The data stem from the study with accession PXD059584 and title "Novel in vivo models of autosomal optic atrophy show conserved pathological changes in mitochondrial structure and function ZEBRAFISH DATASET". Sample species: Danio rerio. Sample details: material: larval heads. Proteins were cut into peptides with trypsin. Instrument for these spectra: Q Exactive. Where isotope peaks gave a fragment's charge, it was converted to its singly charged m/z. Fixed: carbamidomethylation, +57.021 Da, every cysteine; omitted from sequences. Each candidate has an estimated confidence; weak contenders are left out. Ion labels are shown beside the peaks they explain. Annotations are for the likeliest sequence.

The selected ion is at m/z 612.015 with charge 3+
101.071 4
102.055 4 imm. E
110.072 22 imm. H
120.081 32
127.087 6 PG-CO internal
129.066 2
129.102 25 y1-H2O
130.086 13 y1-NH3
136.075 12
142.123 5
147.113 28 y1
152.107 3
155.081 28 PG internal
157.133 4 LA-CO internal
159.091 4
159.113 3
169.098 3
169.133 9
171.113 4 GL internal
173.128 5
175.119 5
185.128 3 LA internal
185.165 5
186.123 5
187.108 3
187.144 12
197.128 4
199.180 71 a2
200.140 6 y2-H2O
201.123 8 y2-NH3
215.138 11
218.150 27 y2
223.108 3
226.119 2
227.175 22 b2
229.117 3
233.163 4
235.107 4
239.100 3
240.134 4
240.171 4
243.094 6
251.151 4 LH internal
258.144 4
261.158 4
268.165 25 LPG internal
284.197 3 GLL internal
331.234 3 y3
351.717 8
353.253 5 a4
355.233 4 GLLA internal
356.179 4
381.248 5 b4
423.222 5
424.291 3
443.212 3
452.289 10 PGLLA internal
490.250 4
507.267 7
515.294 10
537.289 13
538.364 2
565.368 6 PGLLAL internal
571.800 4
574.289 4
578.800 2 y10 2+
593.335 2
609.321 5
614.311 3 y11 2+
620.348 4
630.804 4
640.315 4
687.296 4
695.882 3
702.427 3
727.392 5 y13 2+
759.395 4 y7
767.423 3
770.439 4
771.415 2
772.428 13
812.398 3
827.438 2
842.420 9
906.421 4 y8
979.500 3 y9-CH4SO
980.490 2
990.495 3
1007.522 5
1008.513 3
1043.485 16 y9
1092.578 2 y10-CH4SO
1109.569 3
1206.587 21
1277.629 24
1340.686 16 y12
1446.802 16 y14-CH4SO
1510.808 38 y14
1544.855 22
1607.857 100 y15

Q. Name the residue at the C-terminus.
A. K, lysine.

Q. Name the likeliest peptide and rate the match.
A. LLPGLLALHM[Oxidation]ENNAIAK 0.99

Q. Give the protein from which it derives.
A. Chondroadherin-like protein (chadlb, F1Q881), residues 502 to 518.

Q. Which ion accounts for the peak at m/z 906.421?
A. The peak at m/z 906.421 is the ion y8, which here means the last 8 residues (MENNAIAK), charge 1+.

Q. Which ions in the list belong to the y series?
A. y1, y2, y3, y7, y8, y9, y10, y11, y12, y13, y14 and y15.

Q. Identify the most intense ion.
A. Ion: y15. m/z: 1607.857. Corresponds to the last 15 residues (PGLLALHMENNAIAK), charge 1+.